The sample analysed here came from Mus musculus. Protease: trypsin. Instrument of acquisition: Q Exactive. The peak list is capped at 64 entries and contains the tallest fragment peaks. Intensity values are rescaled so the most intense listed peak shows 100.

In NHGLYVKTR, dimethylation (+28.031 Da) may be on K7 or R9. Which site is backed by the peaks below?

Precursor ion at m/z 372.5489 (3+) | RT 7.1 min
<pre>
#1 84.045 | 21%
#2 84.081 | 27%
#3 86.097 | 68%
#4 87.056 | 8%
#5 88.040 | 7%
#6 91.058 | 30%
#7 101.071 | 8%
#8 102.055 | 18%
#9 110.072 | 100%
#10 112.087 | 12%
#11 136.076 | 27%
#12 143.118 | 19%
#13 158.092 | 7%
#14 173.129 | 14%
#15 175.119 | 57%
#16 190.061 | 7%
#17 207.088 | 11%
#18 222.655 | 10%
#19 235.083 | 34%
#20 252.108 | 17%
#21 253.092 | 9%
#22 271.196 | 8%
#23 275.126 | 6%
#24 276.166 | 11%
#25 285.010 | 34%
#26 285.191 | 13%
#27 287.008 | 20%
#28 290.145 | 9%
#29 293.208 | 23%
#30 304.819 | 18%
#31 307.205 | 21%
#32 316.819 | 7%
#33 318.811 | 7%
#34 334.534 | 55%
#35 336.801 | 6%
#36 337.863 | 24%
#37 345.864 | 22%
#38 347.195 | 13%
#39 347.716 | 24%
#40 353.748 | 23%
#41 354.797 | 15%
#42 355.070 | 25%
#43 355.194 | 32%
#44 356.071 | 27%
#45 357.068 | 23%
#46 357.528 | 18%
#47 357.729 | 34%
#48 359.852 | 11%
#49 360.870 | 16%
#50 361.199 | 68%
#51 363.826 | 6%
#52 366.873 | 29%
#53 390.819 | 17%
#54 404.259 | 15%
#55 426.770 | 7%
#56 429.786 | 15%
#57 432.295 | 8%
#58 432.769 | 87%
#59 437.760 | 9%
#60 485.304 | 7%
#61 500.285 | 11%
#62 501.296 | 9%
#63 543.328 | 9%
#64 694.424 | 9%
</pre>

The assignment to K7 agrees with y1 at 175.119 and y2 at 276.166, while the assignment to R9 does not. site: K7 | peptide: NHGLYVK[Dimethyl]TR.

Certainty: 90%
Ion assignments:
imm. H 110.07
y7²⁺ 432.77
imm. L/I 86.10
y1 175.12
y8³⁺ 334.53
b2-NH3 235.08
p-NH3³⁺ 366.87
imm. Y 136.08
y5²⁺ 347.72
b2 252.11
y6²⁺ 404.26
imm. R-NH3 112.09
y2 276.17
y5 694.42
y8²⁺ 501.30
y3 432.30
a1 87.06
y1-NH3 158.09